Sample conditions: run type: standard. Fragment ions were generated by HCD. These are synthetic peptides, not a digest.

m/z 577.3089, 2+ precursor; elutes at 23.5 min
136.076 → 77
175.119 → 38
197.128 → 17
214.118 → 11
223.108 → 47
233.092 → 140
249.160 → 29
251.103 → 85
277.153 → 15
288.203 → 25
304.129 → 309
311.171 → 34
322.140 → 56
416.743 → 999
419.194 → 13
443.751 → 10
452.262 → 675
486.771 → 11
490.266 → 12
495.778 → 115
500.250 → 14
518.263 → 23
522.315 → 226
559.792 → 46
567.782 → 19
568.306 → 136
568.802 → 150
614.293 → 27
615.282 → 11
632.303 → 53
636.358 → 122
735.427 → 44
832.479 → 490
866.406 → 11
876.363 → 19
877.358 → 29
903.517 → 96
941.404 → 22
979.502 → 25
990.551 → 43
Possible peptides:
- YSAPVNPHLR (confident)
Mods: none | Molecular formula: C52H80N16O14 | Calculated mass: 1152.6040 Da | Order taken from the database: P7-H8
Peak assignments: y1 175.119, y2 288.203, y4 522.315, y5 636.358, y6 735.427, y7 832.479, y7++ 416.743, y8 903.517, y8++ 452.262, y9 990.551, y9++ 495.778, b2 251.103, b3 322.140, b4 419.194, b5 518.263, b6 632.303, b9 979.502, y8-NH3++ 443.751, y9-H2O++ 486.771, b2-H2O 233.092, b3-H2O 304.129, b5-H2O 500.250, b6-H2O 614.293, b6-NH3 615.282, a2 223.108, a5 490.266, prec-H2O++ 568.306, prec-NH3++ 568.802, internal PV 197.128, internal VN 214.118, internal PVN 311.171, imm. Y 136.076